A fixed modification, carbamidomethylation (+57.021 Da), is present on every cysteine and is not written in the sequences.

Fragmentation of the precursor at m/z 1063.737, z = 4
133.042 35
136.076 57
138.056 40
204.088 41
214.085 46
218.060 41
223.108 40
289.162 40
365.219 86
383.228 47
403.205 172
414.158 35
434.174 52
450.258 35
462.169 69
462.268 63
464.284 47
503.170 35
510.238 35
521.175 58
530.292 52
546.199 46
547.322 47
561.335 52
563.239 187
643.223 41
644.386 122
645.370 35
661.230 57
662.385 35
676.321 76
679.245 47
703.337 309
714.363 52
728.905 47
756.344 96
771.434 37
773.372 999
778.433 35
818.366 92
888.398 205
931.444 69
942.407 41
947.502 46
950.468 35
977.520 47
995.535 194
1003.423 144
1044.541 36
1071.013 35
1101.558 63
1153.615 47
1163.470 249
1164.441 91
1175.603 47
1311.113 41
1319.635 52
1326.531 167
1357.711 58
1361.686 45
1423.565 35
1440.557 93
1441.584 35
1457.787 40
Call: GCSSEGTPAITFIQHSPPPGIVTISYNNYCDDPLCNNR (good)
Modifications: only the fixed ones | Formula: C181H275N51O62S3 | Matched intensity: 55% | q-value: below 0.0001 | Neutral mass: 4250.919 Da | Order not shown by the fragments: G1-C2, S3-E5, G6-T7, P8-N27, N37-R38
Assigned peaks: 773.372 = y6 | 1163.470 = y9 | 888.398 = y7 | 563.239 = y4 | 403.205 = y3 | 1326.531 = y10 | 1003.423 = y8 | 756.344 = y6-NH3 | 1440.557 = y11 | 365.219 = int PPGI | 676.321 = y5 | 521.175 = b5 | 136.076 = immonium Y | 661.230 = b7-H2O | 383.228 = int TPAI | 679.245 = b7 | 546.199 = y4-NH3 | 218.060 = b2 | 942.407 = b10-H2O | 289.162 = y2 | 1423.565 = y11-NH3 | 133.042 = immonium C(cam)

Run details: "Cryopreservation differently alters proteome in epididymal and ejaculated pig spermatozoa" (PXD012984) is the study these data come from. The sample was taken from Sus scrofa domesticus. Sample details: material: spermatozoa. Digestion protease: trypsin. The data come from TripleTOF 5600.